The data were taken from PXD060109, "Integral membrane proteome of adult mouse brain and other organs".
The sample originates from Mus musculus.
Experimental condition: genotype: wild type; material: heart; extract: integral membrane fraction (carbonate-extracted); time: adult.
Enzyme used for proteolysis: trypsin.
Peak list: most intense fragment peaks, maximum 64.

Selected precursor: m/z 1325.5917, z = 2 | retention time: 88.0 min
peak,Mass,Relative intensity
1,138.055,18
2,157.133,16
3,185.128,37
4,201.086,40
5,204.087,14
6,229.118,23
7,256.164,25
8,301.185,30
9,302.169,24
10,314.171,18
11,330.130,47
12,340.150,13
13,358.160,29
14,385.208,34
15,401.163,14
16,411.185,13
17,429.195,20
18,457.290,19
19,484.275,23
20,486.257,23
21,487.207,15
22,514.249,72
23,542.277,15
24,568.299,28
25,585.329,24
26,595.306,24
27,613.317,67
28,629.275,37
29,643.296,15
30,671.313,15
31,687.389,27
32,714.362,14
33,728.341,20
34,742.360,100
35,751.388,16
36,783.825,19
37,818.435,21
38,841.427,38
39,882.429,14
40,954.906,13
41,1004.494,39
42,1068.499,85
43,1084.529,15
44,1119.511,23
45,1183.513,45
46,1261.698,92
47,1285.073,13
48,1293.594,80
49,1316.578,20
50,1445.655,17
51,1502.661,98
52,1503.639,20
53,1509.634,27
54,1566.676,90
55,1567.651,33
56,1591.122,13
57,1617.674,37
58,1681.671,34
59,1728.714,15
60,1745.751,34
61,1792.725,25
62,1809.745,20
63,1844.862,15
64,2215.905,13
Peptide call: ALAEEVEVQDGPNDDGEMFM(ox)RPGK (strong)
Mods: oxidation on M20
Calculated mass: 2649.1687 Da
Matched intensity: 71%
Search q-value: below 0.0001
Taxon: Mus musculus
Measured neutral mass: 2649.169 Da
Order taken from the database: A1-L2, P12-D14, G16-E17, F19-M20, P22-K24
Identified fragments: 157.13 -> a2 | 185.13 -> b2 | 201.09 -> AE internal | 229.12 -> EV internal | 256.16 -> b3 | 301.19 -> y3 | 314.17 -> LAE internal | 330.13 -> AEE internal | 340.15 -> EEV-18 internal | 358.16 -> EEV internal | 385.21 -> b4 | 429.20 -> AEEV internal | 457.29 -> y4 | 486.26 -> a5 | 514.25 -> b5 | 595.31 -> b6-18 | 613.32 -> b6 | 687.39 -> y6-64 | 714.36 -> a7 | 742.36 -> b7 | 751.39 -> y6 | 783.83 -> y14^2+ | 818.44 -> y7-64 | 841.43 -> b8 | 882.43 -> y7 | 954.91 -> y17^2+ | 1004.49 -> y9-64 | 1068.50 -> y9 | 1084.53 -> b10 | 1183.51 -> y10 | 1293.59 -> p-64^2+ | 1316.58 -> p-18^2+ | 1502.66 -> y14-64 | 1509.63 -> y13 | 1566.68 -> y14 | 1681.67 -> y15 | 1745.75 -> y16-64 | 1792.73 -> y16-17 | 1809.75 -> y16